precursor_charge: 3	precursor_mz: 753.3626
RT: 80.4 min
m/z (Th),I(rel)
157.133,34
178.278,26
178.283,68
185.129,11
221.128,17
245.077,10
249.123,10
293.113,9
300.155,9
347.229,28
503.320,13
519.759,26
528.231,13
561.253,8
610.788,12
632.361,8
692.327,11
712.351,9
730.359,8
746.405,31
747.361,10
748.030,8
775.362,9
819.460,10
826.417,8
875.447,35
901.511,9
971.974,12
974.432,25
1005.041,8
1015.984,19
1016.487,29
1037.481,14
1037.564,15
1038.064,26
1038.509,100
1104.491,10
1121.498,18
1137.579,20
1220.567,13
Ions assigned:
347.229  y3 +SLK
503.320  y5 +GV
632.361  y6 +E
746.405  y7 +N
875.447  y8 +E
1038.509  y9 +Y
519.759  y9++
1137.579  y10 +V
1037.481  y18++
185.129  b2 +AI
300.155  b3 +D
730.359  b7
974.432  b9 +DE
1121.498  b10 +F
1220.567  b11 +V
712.351  b7-H2O
157.133  a2
747.361  prec-H2O+++
245.077  int. DE
293.113  int. YE
Matches:
- AIDESTIDEFVYENEGVSLK	near certain, 99%
PTMs: none
Formula: C99H152N22O38
Precursor error: +1.0 ppm
Protein match: Biotin carboxyl carrier protein of acetyl-CoA carboxylase (accB, P49786)

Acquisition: organism=Bacillus subtilis subsp. subtilis str. 168. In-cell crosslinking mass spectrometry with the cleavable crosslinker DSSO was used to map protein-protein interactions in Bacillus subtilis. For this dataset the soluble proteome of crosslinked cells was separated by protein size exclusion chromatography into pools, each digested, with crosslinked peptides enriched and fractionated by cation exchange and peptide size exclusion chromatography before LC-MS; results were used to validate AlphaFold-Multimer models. The peptides result from digestion with trypsin. Instrument: Orbitrap Fusion Lumos.